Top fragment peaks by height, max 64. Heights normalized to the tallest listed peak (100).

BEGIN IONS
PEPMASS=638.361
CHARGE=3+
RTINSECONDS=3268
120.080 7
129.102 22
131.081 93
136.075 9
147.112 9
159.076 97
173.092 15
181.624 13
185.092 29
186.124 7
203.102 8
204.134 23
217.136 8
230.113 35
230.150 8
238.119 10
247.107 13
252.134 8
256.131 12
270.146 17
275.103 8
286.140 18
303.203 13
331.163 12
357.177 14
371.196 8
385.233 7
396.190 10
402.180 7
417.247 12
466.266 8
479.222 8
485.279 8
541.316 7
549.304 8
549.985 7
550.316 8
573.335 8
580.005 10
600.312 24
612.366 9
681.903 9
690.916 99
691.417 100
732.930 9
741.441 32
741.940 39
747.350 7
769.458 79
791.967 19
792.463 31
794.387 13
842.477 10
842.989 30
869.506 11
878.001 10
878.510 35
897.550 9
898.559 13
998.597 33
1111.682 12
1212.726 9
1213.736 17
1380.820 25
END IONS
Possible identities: {"SAATTTPATLTKPVGVNVGK": "99%"}
Modifications: none | Theoretical neutral mass: 1912.0629 Da | Matched intensity: 72% | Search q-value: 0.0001 | Peptide ends: one end was not made by the enzyme | Residues the ladder does not order: S1-A2, P7-A8, P13-V14, G15-V16
Fragment matches: 147.112 is y1, 204.134 is y2, 303.203 is y3, 417.247 is y4, 573.335 is y6, 769.458 is y8, 385.233 is y8(2+), 897.550 is y9, 998.597 is y10, 1111.682 is y11, 1212.726 is y12, 1380.820 is y14, 690.916 is y14(2+), 741.441 is y15(2+), 791.967 is y16(2+), 842.477 is y17(2+), 878.001 is y18(2+), 159.076 is b2, 230.113 is b3, 331.163 is b4, 129.102 is y1-18, 186.124 is y2-18, 681.903 is y14-18(2+), 732.930 is y15-17(2+), 131.081 is a2, 173.092 is int(AT), 185.092 is int(TT-18), 203.102 is int(TT), 230.150 is int(TK), 252.134 is int(TPA-18), 270.146 is int(TPA), 691.417 is y14(2+) isotope, 741.940 is y15(2+) isotope, 792.463 is y16(2+) isotope

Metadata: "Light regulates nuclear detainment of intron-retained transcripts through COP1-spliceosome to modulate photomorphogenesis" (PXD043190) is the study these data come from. Sample source (organism): Arabidopsis thaliana. Digestion: trypsin. These are HCD spectra acquired on Orbitrap Fusion.